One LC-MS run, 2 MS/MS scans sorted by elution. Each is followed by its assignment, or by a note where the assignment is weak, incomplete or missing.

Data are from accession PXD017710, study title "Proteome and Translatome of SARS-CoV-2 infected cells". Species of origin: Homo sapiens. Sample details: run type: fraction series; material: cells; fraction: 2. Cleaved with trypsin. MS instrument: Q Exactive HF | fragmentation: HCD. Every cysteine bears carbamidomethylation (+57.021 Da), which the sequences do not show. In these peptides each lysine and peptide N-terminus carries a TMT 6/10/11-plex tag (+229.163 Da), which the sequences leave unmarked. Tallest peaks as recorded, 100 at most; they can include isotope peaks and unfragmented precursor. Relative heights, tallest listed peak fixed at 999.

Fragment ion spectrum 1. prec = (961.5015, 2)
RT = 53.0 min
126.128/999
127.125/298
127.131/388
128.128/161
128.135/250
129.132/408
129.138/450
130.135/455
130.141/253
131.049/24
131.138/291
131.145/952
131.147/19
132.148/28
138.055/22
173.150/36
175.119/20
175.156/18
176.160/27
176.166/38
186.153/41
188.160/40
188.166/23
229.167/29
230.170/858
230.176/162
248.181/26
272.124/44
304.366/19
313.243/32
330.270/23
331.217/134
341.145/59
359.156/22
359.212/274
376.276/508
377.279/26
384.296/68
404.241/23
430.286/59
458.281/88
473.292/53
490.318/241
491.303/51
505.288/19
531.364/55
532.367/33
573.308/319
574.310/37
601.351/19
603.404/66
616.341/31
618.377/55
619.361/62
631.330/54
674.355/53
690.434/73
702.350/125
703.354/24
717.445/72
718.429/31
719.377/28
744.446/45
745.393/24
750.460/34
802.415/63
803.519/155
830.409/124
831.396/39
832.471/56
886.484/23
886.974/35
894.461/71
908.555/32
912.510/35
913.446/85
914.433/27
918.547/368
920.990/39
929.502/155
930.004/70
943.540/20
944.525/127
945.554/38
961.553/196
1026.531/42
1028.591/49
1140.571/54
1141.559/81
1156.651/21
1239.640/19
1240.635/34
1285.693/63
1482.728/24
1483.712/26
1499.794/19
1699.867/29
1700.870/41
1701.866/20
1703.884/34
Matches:
#1 EVDEQM(ox)LNVQ(deam)NK | tentative, 60%
#2 EVDEQM(ox)LN(deam)VQNK | speculative, 25%
#3 EVDEQM(ox)LNVQN(deam)K | speculative, 10%
Marked peaks (top candidate): tag reporter (126.128); tag reporter (131.145); whole tag (230.170); y1+ (376.276); tag reporter (130.135); tag reporter (129.138); tag reporter (129.132); tag reporter (127.131); b3+ (573.308); tag reporter (127.125); tag reporter (131.138); b1+ (359.212); tag reporter (130.141); tag reporter (128.135); y2+ (490.318); tag reporter (128.128); prec-CH4SO++ (929.502); a1+ (331.217); b4+ (702.350); b5+ (830.409); b2+ (458.281); b6-CH4SO+ (913.446); prec-CH4SO++ M+1 (930.004); y9-CH4SO+ (1285.693); a5+ (802.415); y3+ (619.361); a2+ (430.286); y5+ (832.471); b8-CH4SO+ (1140.571); a4+ (674.355); y2-NH3+ (473.292); y7-CH4SO+ (1028.591); b7-CH4SO+ (1026.531); y6+ (945.554); b3+ M+1 (574.310); y4+ (718.429); tag reporter M+1 (132.148); y1+ M+1 (377.279); b11-CH4SO+ (1482.728); b4+ M+1 (703.354); y8-CH4SO+ (1156.651); y3-H2O+ (601.351); tag reporter (131.147); b9-CH4SO+ (1239.640); y11-CH4SO+ (1499.794)

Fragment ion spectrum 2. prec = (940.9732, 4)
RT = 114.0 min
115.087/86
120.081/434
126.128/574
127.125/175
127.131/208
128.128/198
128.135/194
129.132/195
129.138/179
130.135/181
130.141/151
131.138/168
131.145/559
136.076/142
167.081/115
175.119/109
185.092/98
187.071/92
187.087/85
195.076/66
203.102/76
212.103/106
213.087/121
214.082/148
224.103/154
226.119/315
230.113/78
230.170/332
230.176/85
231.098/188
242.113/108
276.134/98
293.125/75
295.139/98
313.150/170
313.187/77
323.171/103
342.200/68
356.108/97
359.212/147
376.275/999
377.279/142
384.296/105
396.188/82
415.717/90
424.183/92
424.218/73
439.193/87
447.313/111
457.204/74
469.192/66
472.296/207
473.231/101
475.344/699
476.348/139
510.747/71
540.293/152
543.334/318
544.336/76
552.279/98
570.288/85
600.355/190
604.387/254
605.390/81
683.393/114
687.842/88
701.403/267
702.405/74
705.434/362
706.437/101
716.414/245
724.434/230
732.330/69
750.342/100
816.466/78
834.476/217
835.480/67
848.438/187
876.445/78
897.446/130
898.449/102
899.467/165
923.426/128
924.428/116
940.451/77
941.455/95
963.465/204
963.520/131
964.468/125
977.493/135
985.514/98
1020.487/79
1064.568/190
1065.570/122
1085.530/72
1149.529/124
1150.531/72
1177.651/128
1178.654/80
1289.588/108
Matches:
#1 ELAGTM(ox)DGEGTLFQTESPQSGSILTEETEVK selected as M+2 | firm, 98%
Calculated mass: 3757.8497 Da; From protein: Pre-B-cell leukemia transcription factor-interacting protein 1 (PBXIP1, Q96AQ6); Residues: 51-81
Marked peaks: y1+ (376.275); y2+ (475.344); tag reporter (126.128); tag reporter (131.145); immonium F (120.081); y4+ (705.434); whole tag (230.170); b3+ (543.334); internal PQ (226.119); b5+ (701.403); y3+ (604.387); y5+ (834.476); tag reporter (127.131); b2+ (472.296); b7+ (963.465); tag reporter (128.128); tag reporter (129.132); tag reporter (128.135); b4+ (600.355); y7+ (1064.568); internal TE (231.098); b6+ (848.438); tag reporter (130.135); tag reporter (129.138); tag reporter (127.125); internal SPQ (313.150); tag reporter (131.138); b7-CH4SO+ (899.467); tag reporter (130.141); b1+ (359.212); y1+ M+1 (377.279); y2+ M+1 (476.348); y6+ (963.520); y8+ (1177.651); b7+ M+1 (964.468); b9+ (1149.529); y7+ M+1 (1065.570); internal TE-H2O (213.087); internal SP-H2O (167.081); b5-H2O+ (683.393); b11-H2O+ (1289.588); internal QT-H2O (212.103); y4+ M+1 (706.437); internal SP (185.092); internal FQ (276.134); internal SPQ-H2O (295.139); internal GE (187.071); internal PQSGSI (570.288); y3+ M+1 (605.390); y8+ M+1 (1178.654); b8+ (1020.487); internal QT (230.113); y5-H2O+ (816.466); b3+ M+1 (544.336); internal TE-CO (203.102); b5+ M+1 (702.405); internal PQSGS (457.204); b9-CH4SO+ (1085.530); b9+ M+1 (1150.531); y5+ M+1 (835.480)